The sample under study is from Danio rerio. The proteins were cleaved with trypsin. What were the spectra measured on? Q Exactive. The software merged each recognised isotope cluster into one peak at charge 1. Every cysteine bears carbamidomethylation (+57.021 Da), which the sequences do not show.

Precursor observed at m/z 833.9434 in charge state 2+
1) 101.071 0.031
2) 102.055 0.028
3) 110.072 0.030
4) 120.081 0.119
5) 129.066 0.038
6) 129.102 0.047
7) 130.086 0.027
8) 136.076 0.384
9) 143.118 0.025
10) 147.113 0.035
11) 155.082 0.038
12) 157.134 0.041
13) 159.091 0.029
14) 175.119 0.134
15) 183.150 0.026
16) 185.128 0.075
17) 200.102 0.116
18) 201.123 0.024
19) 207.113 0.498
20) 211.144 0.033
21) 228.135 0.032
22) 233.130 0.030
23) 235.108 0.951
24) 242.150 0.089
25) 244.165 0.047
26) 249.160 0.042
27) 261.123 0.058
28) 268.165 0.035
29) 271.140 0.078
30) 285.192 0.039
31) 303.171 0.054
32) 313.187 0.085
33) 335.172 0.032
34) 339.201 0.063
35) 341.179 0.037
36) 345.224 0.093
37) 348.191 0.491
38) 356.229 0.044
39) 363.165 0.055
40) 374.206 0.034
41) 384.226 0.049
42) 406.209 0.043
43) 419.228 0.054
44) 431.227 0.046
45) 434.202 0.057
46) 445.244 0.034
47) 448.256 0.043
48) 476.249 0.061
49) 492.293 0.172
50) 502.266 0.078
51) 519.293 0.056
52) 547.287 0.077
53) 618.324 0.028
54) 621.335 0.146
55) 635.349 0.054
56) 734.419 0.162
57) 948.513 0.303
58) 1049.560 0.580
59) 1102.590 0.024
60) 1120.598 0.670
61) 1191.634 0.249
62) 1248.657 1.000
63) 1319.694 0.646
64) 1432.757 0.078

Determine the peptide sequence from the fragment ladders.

The precursor at m/z 833.9434 with charge 2+ has a neutral mass of 1665.872 Da.

y ladder, read from the C-terminal end, beginning with water plus a proton (19.018):
y1 175.119: +156.101 = R
y3 345.224: +170.105 = possibly A + V, or G + L/I
y4 492.293: +147.069 = F
y5 621.335: +129.042 = E
y6 734.419: +113.084 = L/I
y8 948.513: +214.094 = possibly D + V
y9 1049.560: +101.047 = T
y10 1120.598: +71.038 = A
y11 1191.634: +71.036 = A
y12 1248.657: +57.023 = G
y13 1319.694: +71.037 = A
From the final y ion to the whole peptide (MH+): 347.19 = a stretch of undetermined residues

Start at 1.007 (a proton) and follow the b series from the N-terminus:
b2 235.108: +234.101 = possibly A + Y, or F + S, or H + P
b3 348.191: +113.083 = L/I
b4 419.228: +71.037 = A
b5 476.249: +57.021 = G
b6 547.287: +71.038 = A
b7 618.324: +71.037 = A

What the steps support is <234.101>LAGAAT<214.094>LEF<170.105>R; they leave the rest open. Any L could be I.

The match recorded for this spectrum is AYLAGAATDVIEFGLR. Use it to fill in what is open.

- AY: calculated 234.100, observed 234.101
- DV: calculated 214.095, observed 214.094
- GL: calculated 170.106, observed 170.105
Peptide mass: 1665.873 Da (calculated).

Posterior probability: 0.99
Peak annotations:
1248.657 y12
235.108 b2
1120.598 y10
1319.694 y13
1049.560 y9
207.113 a2
348.191 b3
136.076 immonium Y
948.513 y8
1191.634 y11
492.293 y4
734.419 y6
621.335 y5
175.119 y1
120.081 immonium F
200.102 int AGA
345.224 y3
242.150 int LAG
313.187 int LAGA
271.140 int AGAA
547.287 b6
185.128 int LA
476.249 b5
519.293 a6
419.228 b4
448.256 a5
157.134 int LA-CO
129.066 int AG
101.071 int AG-CO
102.055 immonium E
618.324 b7
1102.590 y10-H2O